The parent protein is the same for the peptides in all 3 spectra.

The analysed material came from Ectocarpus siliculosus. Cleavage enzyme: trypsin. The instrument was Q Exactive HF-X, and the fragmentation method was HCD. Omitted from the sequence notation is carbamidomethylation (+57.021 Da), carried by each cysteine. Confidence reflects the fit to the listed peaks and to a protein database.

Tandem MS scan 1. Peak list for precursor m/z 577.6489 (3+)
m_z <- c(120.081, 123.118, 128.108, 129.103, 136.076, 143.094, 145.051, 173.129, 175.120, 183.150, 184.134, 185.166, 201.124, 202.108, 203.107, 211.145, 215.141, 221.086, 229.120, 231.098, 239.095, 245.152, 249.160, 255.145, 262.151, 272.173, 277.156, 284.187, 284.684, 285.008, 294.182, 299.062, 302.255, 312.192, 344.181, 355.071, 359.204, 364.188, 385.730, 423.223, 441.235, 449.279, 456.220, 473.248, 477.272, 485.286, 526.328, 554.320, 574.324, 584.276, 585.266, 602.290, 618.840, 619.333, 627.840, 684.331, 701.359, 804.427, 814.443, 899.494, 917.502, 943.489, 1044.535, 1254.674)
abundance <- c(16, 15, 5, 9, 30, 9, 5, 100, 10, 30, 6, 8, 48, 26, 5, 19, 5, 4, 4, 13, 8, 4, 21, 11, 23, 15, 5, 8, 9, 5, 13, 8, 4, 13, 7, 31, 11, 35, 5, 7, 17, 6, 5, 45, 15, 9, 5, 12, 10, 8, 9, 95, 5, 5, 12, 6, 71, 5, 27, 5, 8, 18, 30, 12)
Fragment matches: 173.129 [a2+]; 602.290 [y5+]; 701.359 [y6+]; 201.124 [b2+]; 473.248 [y4+]; 364.188 [b3+]; 183.150 [IP-CO internal]; 1044.535 [y9+]; 136.076 [Y immonium]; 814.443 [y7+]; 249.160 [YI-CO internal]; 211.145 [IP internal]; 943.489 [y8+]; 441.235 [PITE internal]; 272.173 [y2+]; 477.272 [b4+]; 312.192 [PIT internal]; 231.098 [TE internal]; 294.182 [PIT-H2O internal]; 554.320 [PITEL internal]; 627.840 [y11++]; 1254.674 [y11+]; 255.145 [y2-NH3+]; 359.204 [y3+]; 175.120 [y1+]; 574.324 [b5+]; 585.266 [y5-NH3+]; 917.502 [b8+]; 584.276 [y5-H2O+]; 344.181 [ITE internal]; 684.331 [y6-NH3+]; 449.279 [a4+]; 277.156 [YI internal]; 899.494 [b8-H2O+]; 456.220 [y4-NH3+]; 618.840 [y11-H2O++]; 215.141 [IT internal]; 229.120 [VE internal]
Best match: TVYIPITELVENSPR (0.99)

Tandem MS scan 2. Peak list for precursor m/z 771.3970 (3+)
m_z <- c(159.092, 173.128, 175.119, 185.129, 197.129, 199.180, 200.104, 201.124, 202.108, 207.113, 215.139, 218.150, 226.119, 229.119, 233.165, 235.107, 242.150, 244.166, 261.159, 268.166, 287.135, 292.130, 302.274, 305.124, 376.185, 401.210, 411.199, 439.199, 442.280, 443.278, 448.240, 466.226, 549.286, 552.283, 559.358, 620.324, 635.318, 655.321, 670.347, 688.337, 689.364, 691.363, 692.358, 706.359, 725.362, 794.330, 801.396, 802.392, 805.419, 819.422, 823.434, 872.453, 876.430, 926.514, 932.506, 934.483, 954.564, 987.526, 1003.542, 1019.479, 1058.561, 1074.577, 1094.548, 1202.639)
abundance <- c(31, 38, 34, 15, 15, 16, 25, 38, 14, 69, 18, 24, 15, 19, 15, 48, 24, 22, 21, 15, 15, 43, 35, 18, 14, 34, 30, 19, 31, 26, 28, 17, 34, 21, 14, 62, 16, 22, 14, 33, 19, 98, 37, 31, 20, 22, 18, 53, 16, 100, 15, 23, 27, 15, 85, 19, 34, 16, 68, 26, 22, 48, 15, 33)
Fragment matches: 819.422 [y8+]; 691.363 [y7+]; 932.506 [y9+]; 207.113 [a2+]; 1003.542 [y10+]; 620.324 [y6+]; 802.392 [y8-NH3+]; 1074.577 [y11+]; 235.107 [b2+]; 292.130 [b3+]; 201.124 [y2-NH3+]; 549.286 [y5+]; 401.210 [y8-H2O++]; 1202.639 [y12+]; 706.359 [b7-H2O+]; 448.240 [y4+]; 200.104 [AQ internal]; 218.150 [y2+]; 242.150 [IQ internal]; 261.159 [FL internal]; 552.283 [b5+]; 439.199 [b4+]; 229.119 [VE internal]; 215.139 [LT internal]; 805.419 [b8-H2O+]; 635.318 [b6-H2O+]; 197.129 [LT-H2O internal]; 233.165 [FL-CO internal]; 185.129 [AI internal]; 823.434 [b8+]; 287.135 [SAQ internal]
Best match: SFGFLTAVESAQAAIQAATTEAK (0.99)

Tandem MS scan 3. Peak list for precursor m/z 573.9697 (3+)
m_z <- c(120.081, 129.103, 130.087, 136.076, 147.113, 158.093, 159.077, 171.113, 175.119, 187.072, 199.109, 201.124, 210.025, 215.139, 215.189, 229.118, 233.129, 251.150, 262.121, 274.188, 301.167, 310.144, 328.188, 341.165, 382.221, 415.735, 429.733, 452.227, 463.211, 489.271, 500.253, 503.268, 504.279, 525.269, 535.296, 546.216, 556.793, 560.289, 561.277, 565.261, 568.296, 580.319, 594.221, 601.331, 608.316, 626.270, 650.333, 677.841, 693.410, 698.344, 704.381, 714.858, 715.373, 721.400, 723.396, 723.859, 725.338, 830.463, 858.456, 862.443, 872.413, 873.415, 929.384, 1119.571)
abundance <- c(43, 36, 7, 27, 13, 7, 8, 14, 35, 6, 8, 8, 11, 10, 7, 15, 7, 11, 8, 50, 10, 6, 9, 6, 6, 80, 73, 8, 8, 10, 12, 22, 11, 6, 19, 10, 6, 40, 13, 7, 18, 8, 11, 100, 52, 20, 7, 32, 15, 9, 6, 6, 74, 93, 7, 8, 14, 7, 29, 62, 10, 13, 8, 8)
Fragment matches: 601.331 [y5+]; 721.400 [b7+]; 715.373 [y6+]; 429.733 [b8++]; 862.443 [y7+]; 608.316 [b6+]; 274.188 [y2+]; 120.081 [F immonium]; 560.289 [b10++]; 175.119 [y1+]; 858.456 [b8+]; 503.268 [b9++]; 568.296 [precursor-NH3+++]; 693.410 [a7+]; 229.118 [EV internal]; 171.113 [PT-CO internal]; 500.253 [y8++]; 251.150 [LH internal]; 504.279 [y4+]; 301.167 [y5++]; 698.344 [y6-NH3+]; 199.109 [PT internal]; 723.859 [b13++]; 201.124 [EV-CO internal]; 1119.571 [b10+]; 580.319 [a6+]; 262.121 [FN internal]; 158.093 [y1-NH3+]; 650.333 [b12-H2O++]; 830.463 [a8+]; 556.793 [y9++]; 382.221 [b4+]; 714.858 [b13-H2O++]
Best match: AGPRPELHFNPTEVR (0.99)

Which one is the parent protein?
Pyrophosphate-dependent phosphofructose kinase (Esi_0216_0030, D7FRM0).

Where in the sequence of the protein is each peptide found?
AGPRPELHFNPTEVR (109-123), SFGFLTAVESAQAAIQAATTEAK (261-283), TVYIPITELVENSPR (446-460).

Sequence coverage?
The covered part amounts to 53 of 488 residues (11%).